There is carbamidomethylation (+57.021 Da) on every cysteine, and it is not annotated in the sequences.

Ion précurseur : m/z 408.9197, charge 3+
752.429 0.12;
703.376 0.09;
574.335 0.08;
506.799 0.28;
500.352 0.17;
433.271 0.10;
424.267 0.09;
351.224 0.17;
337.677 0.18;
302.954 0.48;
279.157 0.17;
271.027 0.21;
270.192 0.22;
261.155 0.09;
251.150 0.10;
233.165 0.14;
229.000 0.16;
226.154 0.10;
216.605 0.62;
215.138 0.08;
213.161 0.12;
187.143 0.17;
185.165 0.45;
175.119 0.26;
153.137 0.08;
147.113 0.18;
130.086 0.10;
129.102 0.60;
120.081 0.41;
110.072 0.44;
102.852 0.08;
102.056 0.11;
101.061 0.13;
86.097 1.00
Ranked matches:
1. VLFLDHPKKK (0.99)
Elemental formula: C59H97N15O13
Intensity explained: 54%
Bond coverage: 5 of 9
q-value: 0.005
From protein: RNA exonuclease 4 (REXO4, Q9GZR2)
Residues whose order the peaks leave open: V1-L2, D5-H6, P7-K9
Marked peaks:
  86.097 L/I immonium
  110.072 H immonium
  120.081 F immonium
  129.102 y(1)-H2O
  130.086 y(1)-NH3
  147.113 y(1)
  185.165 a(2)
  213.161 b(2)
  226.154 int. PK
  424.267 y(7)-H2O^2+
  433.271 y(7)^2+
  500.352 y(4)
  506.799 y(8)^2+
  752.429 y(6)

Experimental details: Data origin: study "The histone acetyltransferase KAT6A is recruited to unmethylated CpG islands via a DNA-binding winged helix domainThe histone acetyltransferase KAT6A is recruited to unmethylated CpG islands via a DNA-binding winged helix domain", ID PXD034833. Material from Homo sapiens was analysed. Affinity purification–mass spectrometry to identify interaction partners of the histone acetyltransferase KAT6A. FLAG-HA-tagged wild-type KAT6A, a winged helix WH1 KQ-AA DNA-binding mutant and a FLAG-HA-GFP control were stably expressed in HEK293 cells and immunoprecipitated, in biological triplicates. Sample details: strain: HEK293; material: cells; extract: FLAG immunoprecipitation. The protease here was trypsin. Which instrument and fragmentation? Q Exactive HF and HCD.